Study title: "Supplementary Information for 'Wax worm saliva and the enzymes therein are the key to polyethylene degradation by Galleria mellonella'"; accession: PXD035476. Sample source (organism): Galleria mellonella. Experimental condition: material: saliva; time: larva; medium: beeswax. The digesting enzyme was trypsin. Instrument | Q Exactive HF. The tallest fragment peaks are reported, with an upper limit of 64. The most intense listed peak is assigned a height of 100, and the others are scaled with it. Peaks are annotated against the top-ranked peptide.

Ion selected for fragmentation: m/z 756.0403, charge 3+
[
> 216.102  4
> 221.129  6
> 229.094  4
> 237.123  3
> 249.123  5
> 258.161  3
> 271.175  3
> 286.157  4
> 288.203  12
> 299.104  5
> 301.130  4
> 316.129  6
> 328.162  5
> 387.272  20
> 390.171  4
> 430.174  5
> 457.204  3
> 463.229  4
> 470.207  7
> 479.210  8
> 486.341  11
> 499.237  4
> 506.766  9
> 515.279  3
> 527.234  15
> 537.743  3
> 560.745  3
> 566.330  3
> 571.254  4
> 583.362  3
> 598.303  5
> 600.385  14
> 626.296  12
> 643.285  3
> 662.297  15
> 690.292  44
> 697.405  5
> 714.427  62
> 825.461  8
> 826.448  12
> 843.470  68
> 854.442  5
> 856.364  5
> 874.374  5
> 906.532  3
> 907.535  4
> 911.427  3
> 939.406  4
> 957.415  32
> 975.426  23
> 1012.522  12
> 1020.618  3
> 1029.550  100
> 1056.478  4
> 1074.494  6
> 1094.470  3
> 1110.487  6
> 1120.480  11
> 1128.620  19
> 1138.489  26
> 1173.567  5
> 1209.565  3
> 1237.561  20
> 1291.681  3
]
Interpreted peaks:
- internal-NN, 229.09
- internal-VW-CO, 258.16
- y2-NH3, 271.18
- internal-VW, 286.16
- y2, 288.20
- internal-HY, 301.13
- internal-WE, 316.13
- internal-NNV, 328.16
- y3, 387.27
- b3, 390.17
- internal-EHY, 430.17
- internal-ENNV, 457.20
- b4-CH4SO, 463.23
- b8-H2O++, 479.21
- y4, 486.34
- a4, 499.24
- y8-NH3++, 506.77
- y8++, 515.28
- b4, 527.23
- b9-H2O++, 560.75
- y5-NH3, 583.36
- y5, 600.39
- b5-CH4SO, 626.30
- a5, 662.30
- b5, 690.29
- y6-NH3, 697.41
- y6, 714.43
- y7-H2O, 825.46
- y7-NH3, 826.45
- y7, 843.47
- b7-H2O, 856.36
- b7, 874.37
- b8-CH4SO, 911.43
- b8-H2O, 957.42
- b8, 975.43
- y8-NH3, 1012.52
- y8, 1029.55
- b9-CH4SO, 1074.49
- a9, 1110.49
- b9-H2O, 1120.48
- y9, 1128.62
- b9, 1138.49
- b10-CH4SO, 1173.57
- a10, 1209.57
- b10, 1237.56
- y10, 1291.68
Best candidate: M[+15.9949]LEHYPSTYVWENNVVIR
Probability: 0.98
Modifications: oxidation on M1
Theoretical neutral mass: 2265.0888 Da
Intensity explained: 90%
Cleavages seen: 13 of 17
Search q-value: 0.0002
Measured neutral mass: 2265.099 Da